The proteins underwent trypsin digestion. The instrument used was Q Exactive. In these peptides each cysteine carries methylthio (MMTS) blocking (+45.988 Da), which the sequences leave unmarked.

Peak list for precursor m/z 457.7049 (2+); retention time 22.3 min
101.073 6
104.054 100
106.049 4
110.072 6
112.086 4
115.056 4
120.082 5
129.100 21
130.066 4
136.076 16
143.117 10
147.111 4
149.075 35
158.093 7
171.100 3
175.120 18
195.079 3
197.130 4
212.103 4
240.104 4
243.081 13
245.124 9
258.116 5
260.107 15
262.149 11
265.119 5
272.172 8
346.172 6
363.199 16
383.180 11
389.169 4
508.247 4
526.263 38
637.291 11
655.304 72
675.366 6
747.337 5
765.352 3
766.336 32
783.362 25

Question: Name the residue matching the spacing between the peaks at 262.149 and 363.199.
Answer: The two peaks differ by 101.050; this matches threonine (T), residue mass 101.048.

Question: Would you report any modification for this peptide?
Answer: None.

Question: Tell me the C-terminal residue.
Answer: R, that is, arginine.

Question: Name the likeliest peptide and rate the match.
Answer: MQEYTSR, 99%

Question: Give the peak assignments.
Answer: immonium M = 104.05, immonium R-NH3 = 112.09, immonium Y = 136.08, y1-NH3 = 158.09, y1 = 175.12, b2-NH3 = 243.08, y2-NH3 = 245.12, b2 = 260.11, y2 = 262.15, internal YT = 265.12, y3-NH3 = 346.17, y3 = 363.20, y6-H2O++ = 383.18, y4-H2O = 508.25, y4 = 526.26, y5-H2O = 637.29, y5 = 655.30, y6-H2O = 765.35, y6-NH3 = 766.34, y6 = 783.36

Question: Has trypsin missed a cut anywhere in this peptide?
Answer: No.